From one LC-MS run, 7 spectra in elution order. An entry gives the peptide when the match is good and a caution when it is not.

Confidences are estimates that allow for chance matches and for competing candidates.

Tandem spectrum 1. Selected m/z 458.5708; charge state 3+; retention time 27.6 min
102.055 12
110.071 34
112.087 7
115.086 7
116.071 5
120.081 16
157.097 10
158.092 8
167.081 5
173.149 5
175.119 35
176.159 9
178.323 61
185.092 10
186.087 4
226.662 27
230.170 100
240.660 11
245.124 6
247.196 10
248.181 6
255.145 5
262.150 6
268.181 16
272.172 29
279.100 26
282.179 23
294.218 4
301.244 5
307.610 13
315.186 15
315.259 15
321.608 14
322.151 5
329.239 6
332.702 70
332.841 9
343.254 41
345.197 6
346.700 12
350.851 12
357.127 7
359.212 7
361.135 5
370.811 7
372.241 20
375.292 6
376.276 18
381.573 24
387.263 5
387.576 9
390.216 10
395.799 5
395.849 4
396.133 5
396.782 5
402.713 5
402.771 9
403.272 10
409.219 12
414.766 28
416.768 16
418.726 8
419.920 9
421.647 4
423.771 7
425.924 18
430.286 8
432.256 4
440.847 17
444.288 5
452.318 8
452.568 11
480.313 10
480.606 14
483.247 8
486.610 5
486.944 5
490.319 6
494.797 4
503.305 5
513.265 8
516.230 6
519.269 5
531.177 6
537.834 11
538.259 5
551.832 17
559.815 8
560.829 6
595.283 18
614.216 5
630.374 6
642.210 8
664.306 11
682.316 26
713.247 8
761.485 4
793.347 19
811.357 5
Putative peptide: (+229.16)-LHT(-18.01)ESGEFSR
Match confidence: highly likely
Cleavages seen: 9 of 9 | Protein: Myosin-4 (Myh4, Q5SX39) | Protein positions: 1284-1293 | Organism: Mus musculus | Measured neutral mass: 1372.691 Da
Assigned peaks:
- 175.119: y1
- 262.150: y2
- 409.219: y3
- 538.259: y4
- 595.283: y5
- 682.316: y6
- 811.357: y7
- 516.230: y9++
- 343.254: b1
- 480.313: b2
- 240.660: b2++
- 282.179: b3++
- 346.700: b4++
- 390.216: b5++
- 418.726: b6++
- 483.247: b7++
- 158.092: y1-NH3
- 245.124: y2-NH3
- 664.306: y6-H2O
- 793.347: y7-H2O
- 315.259: a1
- 452.318: a2
- 452.568: precursor-H2O+++
- 102.055: immonium E
- 110.071: immonium H
- 112.087: immonium R-NH3
- 120.081: immonium F
- 230.170: cleaved tag

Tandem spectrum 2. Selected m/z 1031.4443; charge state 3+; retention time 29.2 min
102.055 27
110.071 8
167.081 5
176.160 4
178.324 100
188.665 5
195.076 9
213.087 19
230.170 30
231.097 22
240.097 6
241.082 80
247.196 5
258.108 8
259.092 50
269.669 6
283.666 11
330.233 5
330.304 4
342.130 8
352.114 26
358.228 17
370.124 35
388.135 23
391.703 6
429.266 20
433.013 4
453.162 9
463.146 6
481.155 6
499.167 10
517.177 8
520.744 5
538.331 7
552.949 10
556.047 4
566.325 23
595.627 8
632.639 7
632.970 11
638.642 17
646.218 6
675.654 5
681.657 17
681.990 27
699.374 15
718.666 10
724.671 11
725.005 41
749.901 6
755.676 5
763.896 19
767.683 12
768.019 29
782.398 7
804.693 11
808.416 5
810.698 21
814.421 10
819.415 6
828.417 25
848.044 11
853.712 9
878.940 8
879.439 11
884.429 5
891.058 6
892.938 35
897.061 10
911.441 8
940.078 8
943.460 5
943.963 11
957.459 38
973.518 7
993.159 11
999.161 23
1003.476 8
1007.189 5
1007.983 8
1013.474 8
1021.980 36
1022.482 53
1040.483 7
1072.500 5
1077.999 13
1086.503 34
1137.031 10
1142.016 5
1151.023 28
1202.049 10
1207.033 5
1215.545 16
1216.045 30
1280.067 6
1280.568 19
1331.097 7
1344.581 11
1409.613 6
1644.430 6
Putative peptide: (+229.16)-QAHSEEEK(+229.16)EEEEEEEEEQEEE
Match confidence: almost certain
Cleavages seen: 16 of 20 | Protein: Histidine-rich calcium-binding protein (Hrc, Q9WVE4) | Protein positions: 539-559 | Organism: Mus musculus | Measured neutral mass: 3091.311 Da
Assigned peaks:
- 358.228: b1
- 429.266: b2
- 566.325: b3
- 283.666: b3++
- 782.398: b5
- 391.703: b5++
- 911.441: b6
- 1040.483: b7
- 520.744: b7++
- 699.374: b8++
- 763.896: b9++
- 828.417: b10++
- 892.938: b11++
- 957.459: b12++
- 1021.980: b13++
- 1086.503: b14++
- 1151.023: b15++
- 1215.545: b16++
- 1280.067: b17++
- 259.092: y2-H2O
- 388.135: y3-H2O
- 517.177: y4-NH3
- 646.218: y5-NH3
- 1022.482: b7-H2O
- 819.415: b10-H2O++
- 884.429: b11-NH3++
- 1013.474: b13-NH3++
- 1142.016: b15-H2O++
- 1207.033: b16-NH3++
- 330.233: a1
- 538.331: a3
- 102.055: immonium E
- 110.071: immonium H
- 230.170: cleaved tag
- 1216.045: b16++ 13C
- 1280.568: b17++ 13C

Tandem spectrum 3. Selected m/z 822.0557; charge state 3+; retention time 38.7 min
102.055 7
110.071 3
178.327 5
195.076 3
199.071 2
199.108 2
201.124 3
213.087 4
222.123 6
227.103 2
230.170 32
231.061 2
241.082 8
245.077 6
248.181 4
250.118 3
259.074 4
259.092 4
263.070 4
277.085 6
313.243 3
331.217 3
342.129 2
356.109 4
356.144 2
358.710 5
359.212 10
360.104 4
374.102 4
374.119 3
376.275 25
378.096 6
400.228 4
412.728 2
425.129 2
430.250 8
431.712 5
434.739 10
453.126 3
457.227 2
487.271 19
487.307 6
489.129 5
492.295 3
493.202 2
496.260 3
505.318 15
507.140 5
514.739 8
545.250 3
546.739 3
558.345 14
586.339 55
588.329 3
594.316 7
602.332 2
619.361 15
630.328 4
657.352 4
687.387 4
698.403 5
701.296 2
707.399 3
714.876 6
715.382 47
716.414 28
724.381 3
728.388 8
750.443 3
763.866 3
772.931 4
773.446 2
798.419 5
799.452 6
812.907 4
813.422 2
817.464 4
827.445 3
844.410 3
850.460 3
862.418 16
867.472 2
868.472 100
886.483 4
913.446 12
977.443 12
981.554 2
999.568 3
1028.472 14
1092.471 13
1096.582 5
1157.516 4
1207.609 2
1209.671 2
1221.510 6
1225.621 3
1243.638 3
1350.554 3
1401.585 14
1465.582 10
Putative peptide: (+229.16)-EAGVEM(+15.99)DDEEDLST(-18.01)PNEK(+229.16)
Match confidence: about even
Could also be: (+229.16)-EAGVEM(+15.99)DDEEDLS(-18.01)TPNEK(+229.16) (about even)
Protein: Aspartate--tRNA ligase, cytoplasmic (Dars1, Q922B2) | Protein positions: 357-374 | Organism: Mus musculus | Measured neutral mass: 2463.145 Da
Assigned peaks (top candidate):
- 376.275: y1
- 505.318: y2
- 619.361: y3
- 716.414: y4
- 358.710: y4++
- 799.452: y5
- 400.228: y5++
- 886.483: y6
- 999.568: y7
- 1243.638: y9
- 359.212: b1
- 430.250: b2
- 487.271: b3
- 586.339: b4
- 715.382: b5
- 862.418: b6
- 977.443: b7
- 1092.471: b8
- 1221.510: b9
- 1350.554: b10
- 1465.582: b11
- 487.307: y2-H2O
- 602.332: y3-NH3
- 698.403: y4-H2O
- 868.472: y6-H2O
- 434.739: y6-H2O++
- 981.554: y7-H2O
- 1096.582: y8-H2O
- 1225.621: y9-H2O
- 798.419: b6-CH4SO
- 844.410: b6-H2O
- 913.446: b7-CH4SO
- 1028.472: b8-CH4SO
- 1157.516: b9-CH4SO
- 1401.585: b11-CH4SO
- 331.217: a1
- 558.345: a4
- 687.387: a5
- 201.124: int. LS
- 231.061: int. DD
- 241.082: int. EE-H2O
- 245.077: int. DE
- 259.074: int. EM(+15.99)-H2O
- 259.092: int. EE
- 263.070: int. M(+15.99)D
- 277.085: int. EM(+15.99)
- 356.109: int. DEE-H2O
- 360.104: int. DDE
- 374.119: int. DEE
- 378.096: int. M(+15.99)DD
- 507.140: int. EM(+15.99)DD
- 102.055: immonium E
- 230.170: cleaved tag

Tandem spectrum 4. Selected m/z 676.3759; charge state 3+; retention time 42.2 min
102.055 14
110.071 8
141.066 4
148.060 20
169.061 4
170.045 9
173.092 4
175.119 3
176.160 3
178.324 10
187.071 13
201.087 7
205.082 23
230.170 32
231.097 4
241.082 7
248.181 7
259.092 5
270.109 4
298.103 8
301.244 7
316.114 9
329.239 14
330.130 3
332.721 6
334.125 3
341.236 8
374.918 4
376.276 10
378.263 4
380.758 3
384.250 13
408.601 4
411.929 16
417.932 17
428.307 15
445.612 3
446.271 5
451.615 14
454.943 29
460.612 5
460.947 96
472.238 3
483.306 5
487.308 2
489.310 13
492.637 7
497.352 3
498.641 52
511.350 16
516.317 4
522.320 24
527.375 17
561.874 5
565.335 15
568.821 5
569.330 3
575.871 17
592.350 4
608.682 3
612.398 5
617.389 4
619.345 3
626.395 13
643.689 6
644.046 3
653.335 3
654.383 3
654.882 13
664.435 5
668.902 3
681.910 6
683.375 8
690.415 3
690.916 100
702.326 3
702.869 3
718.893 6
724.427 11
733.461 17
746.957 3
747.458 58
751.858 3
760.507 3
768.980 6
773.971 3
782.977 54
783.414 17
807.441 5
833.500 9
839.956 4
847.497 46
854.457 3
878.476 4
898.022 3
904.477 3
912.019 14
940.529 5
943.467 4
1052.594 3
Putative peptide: (+229.16)-VVVHK(+229.16)ETELAEEGE
Match confidence: almost certain
Cleavages seen: 13 of 13 | Protein: Band 4.1-like protein 2 (Epb41l2, O70318) | Protein positions: 974-987 | Organism: Mus musculus | Measured neutral mass: 2026.106 Da
Assigned peaks:
- 148.060: y1
- 205.082: y2
- 334.125: y3
- 329.239: b1
- 428.307: b2
- 527.375: b3
- 664.435: b4
- 332.721: b4++
- 511.350: b5++
- 575.871: b6++
- 626.395: b7++
- 690.916: b8++
- 747.458: b9++
- 782.977: b10++
- 847.497: b11++
- 912.019: b12++
- 940.529: b13++
- 187.071: y2-H2O
- 316.114: y3-H2O
- 617.389: b7-H2O++
- 681.910: b8-H2O++
- 773.971: b10-H2O++
- 301.244: a1
- 173.092: int. AE-CO
- 201.087: int. AE
- 231.097: int. ET
- 241.082: int. EE-H2O
- 259.092: int. EE
- 330.130: int. AEE
- 487.308: int. K(+229.16)E
- 102.055: immonium E
- 110.071: immonium H
- 230.170: cleaved tag

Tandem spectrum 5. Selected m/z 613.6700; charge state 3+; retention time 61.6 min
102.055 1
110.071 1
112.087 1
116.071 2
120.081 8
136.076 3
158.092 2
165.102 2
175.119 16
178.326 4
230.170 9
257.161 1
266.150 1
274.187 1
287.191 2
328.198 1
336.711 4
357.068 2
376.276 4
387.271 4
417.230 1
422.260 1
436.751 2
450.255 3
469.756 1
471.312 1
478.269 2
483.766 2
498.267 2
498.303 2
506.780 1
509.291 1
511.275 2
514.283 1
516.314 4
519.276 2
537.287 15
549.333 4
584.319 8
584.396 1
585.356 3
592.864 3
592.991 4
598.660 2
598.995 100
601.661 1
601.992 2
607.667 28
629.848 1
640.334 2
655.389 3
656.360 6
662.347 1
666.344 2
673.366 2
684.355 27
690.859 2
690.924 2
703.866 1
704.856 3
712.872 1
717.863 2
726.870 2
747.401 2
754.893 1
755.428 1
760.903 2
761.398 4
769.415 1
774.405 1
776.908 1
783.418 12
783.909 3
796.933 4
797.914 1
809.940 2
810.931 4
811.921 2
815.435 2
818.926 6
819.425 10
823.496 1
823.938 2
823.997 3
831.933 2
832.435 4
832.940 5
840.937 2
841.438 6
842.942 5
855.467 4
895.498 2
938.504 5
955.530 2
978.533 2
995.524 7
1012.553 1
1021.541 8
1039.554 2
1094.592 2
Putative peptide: (+229.16)-GYSFVTT(-18.01)AEREIVR
Match confidence: highly likely
Cleavages seen: 12 of 13 | Measured neutral mass: 1837.988 Da
Assigned peaks:
- 175.119: y1
- 274.187: y2
- 387.271: y3
- 516.314: y4
- 336.711: y5++
- 436.751: y7++
- 955.530: y8
- 478.269: y8++
- 776.908: y13++
- 287.191: b1
- 450.255: b2
- 537.287: b3
- 684.355: b4
- 783.418: b5
- 662.347: b10++
- 726.870: b11++
- 832.940: b13++
- 158.092: y1-NH3
- 257.161: y2-NH3
- 498.303: y4-H2O
- 655.389: y5-NH3
- 328.198: y5-NH3++
- 855.467: y7-NH3
- 938.504: y8-NH3
- 469.756: y8-NH3++
- 1039.554: y9-NH3
- 519.276: b3-H2O
- 666.344: b4-H2O
- 717.863: b11-H2O++
- 774.405: b12-H2O++
- 823.938: b13-H2O++
- 422.260: a2
- 509.291: a3
- 656.360: a4
- 755.428: a5
- 607.667: precursor-H2O+++
- 102.055: immonium E
- 112.087: immonium R-NH3
- 120.081: immonium F
- 136.076: immonium Y
- 230.170: cleaved tag

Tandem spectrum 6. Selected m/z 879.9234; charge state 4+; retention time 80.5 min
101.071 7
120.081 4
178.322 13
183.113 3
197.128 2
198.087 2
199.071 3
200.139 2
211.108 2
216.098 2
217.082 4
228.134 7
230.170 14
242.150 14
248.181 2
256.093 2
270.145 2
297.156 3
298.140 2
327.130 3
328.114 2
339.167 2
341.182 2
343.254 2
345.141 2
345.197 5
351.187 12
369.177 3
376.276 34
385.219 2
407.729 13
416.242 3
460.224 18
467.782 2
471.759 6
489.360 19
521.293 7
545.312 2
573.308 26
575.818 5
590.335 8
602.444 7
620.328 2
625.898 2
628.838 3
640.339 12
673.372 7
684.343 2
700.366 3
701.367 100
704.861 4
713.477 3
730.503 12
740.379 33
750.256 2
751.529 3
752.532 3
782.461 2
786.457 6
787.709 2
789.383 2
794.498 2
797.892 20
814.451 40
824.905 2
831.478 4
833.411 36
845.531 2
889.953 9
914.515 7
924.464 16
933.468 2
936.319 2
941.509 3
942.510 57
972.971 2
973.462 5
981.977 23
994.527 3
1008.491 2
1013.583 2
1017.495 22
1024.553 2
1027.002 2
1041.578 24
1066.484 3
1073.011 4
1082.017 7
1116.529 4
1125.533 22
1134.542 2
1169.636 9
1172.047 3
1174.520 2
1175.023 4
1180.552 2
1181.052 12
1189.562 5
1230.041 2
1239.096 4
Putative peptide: (+229.16)-N(+0.98)DLQLQVQS(+79.97)EADSLADAEERC(+45.99)DQLIK(+229.16)
Match confidence: highly likely
Cleavages seen: 22 of 25 | Protein: Myosin-1 (Myh1, Q5SX40) | Protein positions: 892-917 | Organism: Mus musculus | Measured neutral mass: 3515.664 Da
Assigned peaks:
- 376.276: y1
- 489.360: y2
- 602.444: y3
- 730.503: y4
- 845.531: y5
- 994.527: y6
- 575.818: y7++
- 640.339: y8++
- 704.861: y9++
- 740.379: y10++
- 797.892: y11++
- 833.411: y12++
- 889.953: y13++
- 933.468: y14++
- 1174.520: y18++
- 345.197: b1
- 460.224: b2
- 573.308: b3
- 701.367: b4
- 814.451: b5
- 942.510: b6
- 1041.578: b7
- 1169.636: b8
- 713.477: y4-NH3
- 789.383: y11-NH3++
- 824.905: y12-NH3++
- 924.464: y14-H2O++
- 981.977: y15-H2O++
- 1017.495: y16-H2O++
- 1082.017: y17-H2O++
- 1125.533: y18-H3PO4++
- 1189.562: y19-H3PO4++
- 1230.041: y19-NH3++
- 1239.096: y20-H3PO4++
- 684.343: b4-NH3
- 1024.553: b7-NH3
- 545.312: a3
- 673.372: a4
- 786.457: a5
- 914.515: a6
- 1013.583: a7
- 200.139: int. QV-CO
- 228.134: int. QV
- 242.150: int. LQ
- 101.071: immonium Q
- 230.170: cleaved tag
- 1175.023: y18++ 13C

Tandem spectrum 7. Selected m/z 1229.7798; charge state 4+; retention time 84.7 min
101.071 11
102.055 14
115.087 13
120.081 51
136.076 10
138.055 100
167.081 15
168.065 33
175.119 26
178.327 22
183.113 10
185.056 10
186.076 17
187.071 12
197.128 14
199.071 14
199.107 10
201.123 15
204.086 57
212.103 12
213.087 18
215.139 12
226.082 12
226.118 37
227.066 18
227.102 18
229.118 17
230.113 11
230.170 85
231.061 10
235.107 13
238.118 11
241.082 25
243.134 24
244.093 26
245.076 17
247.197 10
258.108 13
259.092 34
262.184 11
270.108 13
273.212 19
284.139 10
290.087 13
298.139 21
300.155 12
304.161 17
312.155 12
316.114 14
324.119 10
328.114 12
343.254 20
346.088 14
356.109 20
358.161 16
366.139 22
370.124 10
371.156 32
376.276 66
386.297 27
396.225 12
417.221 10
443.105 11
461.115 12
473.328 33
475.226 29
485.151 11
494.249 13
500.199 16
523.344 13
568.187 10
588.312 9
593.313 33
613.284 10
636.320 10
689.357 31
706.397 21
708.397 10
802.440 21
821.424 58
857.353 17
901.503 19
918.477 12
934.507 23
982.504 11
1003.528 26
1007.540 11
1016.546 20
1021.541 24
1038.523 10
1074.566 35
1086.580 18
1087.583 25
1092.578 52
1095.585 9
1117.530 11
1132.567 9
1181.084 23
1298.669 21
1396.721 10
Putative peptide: (+229.16)-LC(+45.99)Y(+79.97)VALDFEQEM(+15.99)VTAAAS(+79.97)S(+79.97)S(+79.97)LERSYELPDGQVITIGNER
Match confidence: less likely
Could also be: (+229.16)-LC(+45.99)Y(+79.97)VALDFEQEM(+15.99)VT(+79.97)AAAS(+79.97)S(+79.97)SLERSYELPDGQVITIGNER (less likely); (+229.16)-LC(+45.99)Y(+79.97)VALDFEQEM(+15.99)VT(+79.97)AAAS(+79.97)SS(+79.97)LERSYELPDGQVITIGNER (less likely); (+229.16)-LC(+45.99)Y(+79.97)VALDFEQEM(+15.99)VT(+79.97)AAASS(+79.97)S(+79.97)LERSYELPDGQVITIGNER (less likely)
Measured neutral mass: 4915.090 Da
Assigned peaks (top candidate):
- 175.119: y1
- 304.161: y2
- 475.226: y4
- 238.118: y4++
- 588.312: y5
- 689.357: y6
- 802.440: y7
- 901.503: y8
- 1086.580: y10
- 1298.669: y12
- 1038.523: y18++
- 343.254: b1
- 101.071: immonium Q
- 102.055: immonium E
- 120.081: immonium F
- 136.076: immonium Y
- 230.170: cleaved tag

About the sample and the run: Origin (species): Mus musculus. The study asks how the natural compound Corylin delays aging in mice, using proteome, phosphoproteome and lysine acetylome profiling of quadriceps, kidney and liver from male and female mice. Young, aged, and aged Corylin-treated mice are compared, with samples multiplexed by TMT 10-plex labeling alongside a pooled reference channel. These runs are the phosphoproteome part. The sample: strain: C57BL/6J; material: quadriceps muscle; extract: TiO2 phosphopeptide enrichment (acetyl-lysine flow-through); sex: male; mixed groups: young, aged, aged + Corylin, pooled reference. Digestion enzyme: trypsin. MS used: Orbitrap Fusion Lumos.